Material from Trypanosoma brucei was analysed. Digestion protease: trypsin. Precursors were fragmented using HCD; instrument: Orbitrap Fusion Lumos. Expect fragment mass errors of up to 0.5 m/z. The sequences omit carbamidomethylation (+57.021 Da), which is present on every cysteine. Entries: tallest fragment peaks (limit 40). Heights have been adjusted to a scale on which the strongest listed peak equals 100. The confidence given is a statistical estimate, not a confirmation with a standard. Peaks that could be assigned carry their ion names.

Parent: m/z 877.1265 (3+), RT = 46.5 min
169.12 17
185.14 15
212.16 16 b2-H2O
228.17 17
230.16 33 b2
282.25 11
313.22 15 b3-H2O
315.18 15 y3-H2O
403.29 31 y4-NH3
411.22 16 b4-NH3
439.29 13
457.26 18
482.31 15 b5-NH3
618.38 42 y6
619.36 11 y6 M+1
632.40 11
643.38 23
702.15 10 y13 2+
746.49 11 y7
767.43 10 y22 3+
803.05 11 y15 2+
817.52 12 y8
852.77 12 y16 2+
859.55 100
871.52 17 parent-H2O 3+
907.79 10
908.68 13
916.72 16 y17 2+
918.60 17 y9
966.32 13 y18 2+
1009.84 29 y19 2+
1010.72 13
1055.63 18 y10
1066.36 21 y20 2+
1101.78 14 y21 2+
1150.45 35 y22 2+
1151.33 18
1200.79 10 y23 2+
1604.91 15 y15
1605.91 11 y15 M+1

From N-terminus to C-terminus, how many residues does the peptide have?
The peptide is 25 residues long.

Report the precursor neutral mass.
By the relation M = (m/z − 1.00728) × 3, M is 2628.358 Da.

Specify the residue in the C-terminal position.
It is lysine (K).

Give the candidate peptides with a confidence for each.
QTTPALSVQVSDYALHTAKPTSEGK
P(correct): 99%

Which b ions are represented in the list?
b2.

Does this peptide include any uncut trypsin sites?
Count: 0.

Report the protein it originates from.
Dynein, putative (Tb11.01.5910, Q382A7), residues 453 to 477.

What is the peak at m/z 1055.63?
Peak at m/z 1055.63, assigned y10: the last 10 residues (HTAKPTSEGK), charge 1+.